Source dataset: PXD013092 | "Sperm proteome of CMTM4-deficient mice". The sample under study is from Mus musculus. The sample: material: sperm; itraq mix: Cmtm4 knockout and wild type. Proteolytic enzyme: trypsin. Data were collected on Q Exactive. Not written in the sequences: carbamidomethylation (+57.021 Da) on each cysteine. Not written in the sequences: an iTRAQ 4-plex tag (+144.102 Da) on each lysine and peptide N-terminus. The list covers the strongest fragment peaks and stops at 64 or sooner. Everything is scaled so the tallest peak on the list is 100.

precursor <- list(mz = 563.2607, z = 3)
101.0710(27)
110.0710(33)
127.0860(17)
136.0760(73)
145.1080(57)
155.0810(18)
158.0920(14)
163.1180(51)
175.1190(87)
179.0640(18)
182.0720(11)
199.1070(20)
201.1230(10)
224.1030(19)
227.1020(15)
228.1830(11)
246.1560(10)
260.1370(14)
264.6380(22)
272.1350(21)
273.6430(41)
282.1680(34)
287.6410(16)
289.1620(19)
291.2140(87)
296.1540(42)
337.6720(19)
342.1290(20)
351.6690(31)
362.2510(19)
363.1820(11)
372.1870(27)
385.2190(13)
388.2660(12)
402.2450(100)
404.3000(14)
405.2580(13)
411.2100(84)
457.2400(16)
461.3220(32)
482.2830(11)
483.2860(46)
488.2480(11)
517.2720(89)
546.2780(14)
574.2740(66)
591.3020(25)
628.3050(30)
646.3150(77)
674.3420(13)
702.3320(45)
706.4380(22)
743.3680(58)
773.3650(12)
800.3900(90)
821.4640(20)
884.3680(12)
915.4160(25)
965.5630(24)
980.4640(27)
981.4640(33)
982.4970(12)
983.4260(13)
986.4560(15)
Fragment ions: 175.1190 is y1; 289.1620 is y2; 402.2450 is y3; 517.2720 is y4; 646.3150 is y5; 743.3680 is y6; 372.1870 is y6++; 800.3900 is y7; 915.4160 is y8; 986.4560 is y9; 282.1680 is b1; 411.2100 is b2; 574.2740 is b3; 287.6410 is b3++; 702.3320 is b4; 351.6690 is b4++; 773.3650 is b5; 158.0920 is y1-NH3; 272.1350 is y2-NH3; 385.2190 is y3-NH3; 628.3050 is y5-H2O; 363.1820 is y6-H2O++; 546.2780 is a3; 674.3420 is a4; 127.0860 is int. GP-CO; 155.0810 is int. GP; 199.1070 is int. PE-CO; 227.1020 is int. PE; 342.1290 is int. PED; 101.0710 is imm(Q); 110.0710 is imm(H); 136.0760 is imm(Y); 145.1080 is cleaved tag
First choice: HEYQAN[Deamidated]GPEDLNR
Est. probability: 90%
PTMs: deamidation on N6
Formula: C68[13C]3H106N21[15N]O26
Explained intensity: 64%
Backbone bonds with an ion: 12 of 12
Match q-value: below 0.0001
Protein match: Destrin (Dstn, Q9R0P5)
Protein's organism: Mus musculus
Neutral mass: 1686.760 Da
Residues the ladder does not order: none